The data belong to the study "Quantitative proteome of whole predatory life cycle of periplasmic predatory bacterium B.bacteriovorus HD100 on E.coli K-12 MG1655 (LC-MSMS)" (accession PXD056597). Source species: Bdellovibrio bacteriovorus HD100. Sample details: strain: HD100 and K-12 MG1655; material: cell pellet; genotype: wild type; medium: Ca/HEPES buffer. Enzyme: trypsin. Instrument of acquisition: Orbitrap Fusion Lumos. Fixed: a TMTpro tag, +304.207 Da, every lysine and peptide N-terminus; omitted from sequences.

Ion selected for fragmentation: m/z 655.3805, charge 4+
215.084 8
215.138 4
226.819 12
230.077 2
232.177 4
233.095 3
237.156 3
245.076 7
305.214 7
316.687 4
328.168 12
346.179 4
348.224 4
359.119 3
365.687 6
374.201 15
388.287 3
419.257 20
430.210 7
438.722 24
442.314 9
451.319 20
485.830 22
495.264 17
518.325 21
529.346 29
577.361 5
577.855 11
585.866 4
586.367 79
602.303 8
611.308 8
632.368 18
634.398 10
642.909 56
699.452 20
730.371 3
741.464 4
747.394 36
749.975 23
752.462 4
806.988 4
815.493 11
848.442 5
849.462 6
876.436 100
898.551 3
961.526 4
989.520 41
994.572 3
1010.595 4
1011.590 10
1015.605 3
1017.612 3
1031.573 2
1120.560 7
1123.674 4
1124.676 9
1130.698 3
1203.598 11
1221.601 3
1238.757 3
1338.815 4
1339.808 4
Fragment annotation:
| m/z | ion |
|---|---|
| 451.32 | y1 +K |
| 442.31 | y2 2+ +K |
| 485.83 | y3 2+ +S |
| 529.35 | y4 2+ +S |
| 586.37 | y5 2+ +N |
| 642.91 | y6 2+ +L |
| 699.45 | y7 2+ +L |
| 749.98 | y8 2+ +T |
| 815.49 | y9 2+ +M |
| 419.26 | b1 +N |
| 518.33 | b2 +V |
| 632.37 | b3 +N |
| 747.39 | b4 +D |
| 876.44 | b5 +E |
| 989.52 | b6 +L |
| 1120.56 | b7 +M |
| 1221.60 | b8 +T |
| 577.36 | y5-H2O 2+ |
| 577.86 | y5-NH3 2+ |
| 634.40 | y6-NH3 2+ |
| 741.46 | y8-NH3 2+ |
| 806.99 | y9-NH3 2+ |
| 730.37 | b4-NH3 |
| 1203.60 | b8-H2O |
| 848.44 | a5 |
| 961.53 | a6 |
| 215.08 | internal-MT-H2O |
| 215.14 | internal-TL |
| 230.08 | internal-ND |
| 233.10 | internal-MT |
| 245.08 | internal-DE |
| 328.17 | internal-LMT-H2O |
| 346.18 | internal-LMT |
| 359.12 | internal-NDE |
| 305.21 | whole tag |
Possible peptides:
* NVNDELMTLLNSSKK 99%
Molecular formula: C95[13C]21H199N23[15N]6O35S | Calculated mass: 2617.4931 Da | Bonds covered: 14 of 14 | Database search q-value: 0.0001 | Source protein: Iron-containing redox enzyme family protein (Bd2464, Q6MKD5) | Position in protein: 6-20 | Taxon: Bdellovibrio bacteriovorus | Measured neutral mass: 2617.493 Da | Order not fixed by the main ion series: none